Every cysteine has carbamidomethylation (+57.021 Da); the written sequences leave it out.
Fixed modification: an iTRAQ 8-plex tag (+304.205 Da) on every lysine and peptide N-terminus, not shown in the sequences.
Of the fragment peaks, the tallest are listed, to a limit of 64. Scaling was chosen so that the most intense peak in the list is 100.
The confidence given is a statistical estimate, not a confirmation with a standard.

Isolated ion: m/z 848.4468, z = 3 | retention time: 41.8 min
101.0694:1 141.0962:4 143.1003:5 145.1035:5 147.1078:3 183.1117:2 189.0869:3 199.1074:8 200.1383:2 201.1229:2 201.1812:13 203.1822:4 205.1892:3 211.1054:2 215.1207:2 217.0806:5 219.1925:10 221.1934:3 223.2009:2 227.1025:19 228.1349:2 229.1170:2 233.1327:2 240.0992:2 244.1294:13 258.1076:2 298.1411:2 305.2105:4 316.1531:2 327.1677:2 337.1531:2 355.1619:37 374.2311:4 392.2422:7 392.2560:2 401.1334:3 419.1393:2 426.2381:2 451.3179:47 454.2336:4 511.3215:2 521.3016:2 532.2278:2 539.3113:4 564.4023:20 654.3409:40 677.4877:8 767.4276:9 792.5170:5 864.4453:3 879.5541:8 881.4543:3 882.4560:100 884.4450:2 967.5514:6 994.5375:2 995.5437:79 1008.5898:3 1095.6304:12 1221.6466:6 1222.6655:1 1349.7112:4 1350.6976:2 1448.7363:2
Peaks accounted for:
* 451.32 = y1 +K
* 564.40 = y2 +I
* 677.49 = y3 +L
* 792.52 = y4 +D
* 879.55 = y5 +S
* 1008.59 = y6 +E
* 1095.63 = y7 +S
* 392.24 = b1 +S
* 539.31 = b2 +F
* 654.34 = b3 +D
* 767.43 = b4 +I
* 882.46 = b5 +D
* 995.54 = b6 +L
* 1221.65 = b8 +PE
* 1349.71 = b9 +Q
* 1448.74 = b10 +V
* 994.54 = y15-NH3++
* 521.30 = b2-H2O
* 864.45 = b5-H2O
* 511.32 = a2
* 189.09 = internal-SE-CO
* 199.11 = internal-PE-CO
* 200.14 = internal-QV-CO
* 201.12 = internal-DI-CO
* 217.08 = internal-SE
* 227.10 = internal-PE
* 228.13 = internal-QV
* 229.12 = internal-DI
* 240.10 = internal-EQ-H2O
* 258.11 = internal-EQ
* 298.14 = internal-VSE-H2O
* 316.15 = internal-VSE
* 337.15 = internal-PEQ-H2O
* 355.16 = internal-PEQ
* 419.14 = internal-SESD
* 454.23 = internal-PEQV
Candidate: SFDIDLPEQVSESDLIK, 99%
Formula: C99[13C]14H183N25[15N]2O38 | Calculated mass: 2542.3628 Da | Mass error: -17.4 ppm | Backbone bonds with an ion: 15 of 16 | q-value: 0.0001 | Precursor neutral mass: 2542.319 Da | Residues whose order the peaks leave open: P7-E8

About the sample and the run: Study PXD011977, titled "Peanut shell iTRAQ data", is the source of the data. The sample derives from Arachis hypogaea. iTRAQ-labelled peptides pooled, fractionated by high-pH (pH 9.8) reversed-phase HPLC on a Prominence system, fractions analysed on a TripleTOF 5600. The sample: run type: fraction series; material: shell; extract: high-pH reversed-phase peptide fraction; itraq channels: mixed treatment conditions. The digestion used trypsin. The instrument was TripleTOF 5600.